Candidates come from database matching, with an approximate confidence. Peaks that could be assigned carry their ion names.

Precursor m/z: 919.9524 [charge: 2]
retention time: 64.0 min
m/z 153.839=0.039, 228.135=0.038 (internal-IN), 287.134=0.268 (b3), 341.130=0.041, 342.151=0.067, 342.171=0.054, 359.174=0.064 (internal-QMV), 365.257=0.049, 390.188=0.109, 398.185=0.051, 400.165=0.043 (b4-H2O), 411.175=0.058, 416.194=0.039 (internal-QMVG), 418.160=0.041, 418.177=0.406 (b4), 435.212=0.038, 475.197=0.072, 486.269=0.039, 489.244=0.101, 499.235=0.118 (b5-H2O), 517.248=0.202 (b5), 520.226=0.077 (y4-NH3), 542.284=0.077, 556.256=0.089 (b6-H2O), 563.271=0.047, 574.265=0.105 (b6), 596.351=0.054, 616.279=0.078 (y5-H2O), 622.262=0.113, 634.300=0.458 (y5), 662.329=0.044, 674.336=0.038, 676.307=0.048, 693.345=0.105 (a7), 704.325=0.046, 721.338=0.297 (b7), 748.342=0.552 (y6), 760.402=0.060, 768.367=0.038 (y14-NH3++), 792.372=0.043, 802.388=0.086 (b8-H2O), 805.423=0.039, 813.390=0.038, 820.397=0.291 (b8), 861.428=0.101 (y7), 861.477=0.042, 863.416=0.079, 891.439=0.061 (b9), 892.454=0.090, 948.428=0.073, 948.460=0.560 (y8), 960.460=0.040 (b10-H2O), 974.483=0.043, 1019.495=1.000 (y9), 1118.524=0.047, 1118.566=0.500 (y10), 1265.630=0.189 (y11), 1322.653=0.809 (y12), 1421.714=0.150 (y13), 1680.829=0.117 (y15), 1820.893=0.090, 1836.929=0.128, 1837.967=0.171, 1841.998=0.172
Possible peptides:
1. SAQMVGFVASINPTC[+57.0215]TR: 99%
Molecular formula: C77H127N23O25S2; Explained intensity: 75%; Bond coverage: 11 of 16; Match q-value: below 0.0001; Precursor neutral mass: 1837.890 Da; Order taken from the database: S1-A2, P13-R17

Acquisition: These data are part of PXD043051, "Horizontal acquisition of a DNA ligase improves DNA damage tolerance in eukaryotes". Sample: Adineta vaga. The sample: material: whole animal soluble protein extract. Protein digestion was performed with trypsin. Instrument of acquisition: timsTOF Pro.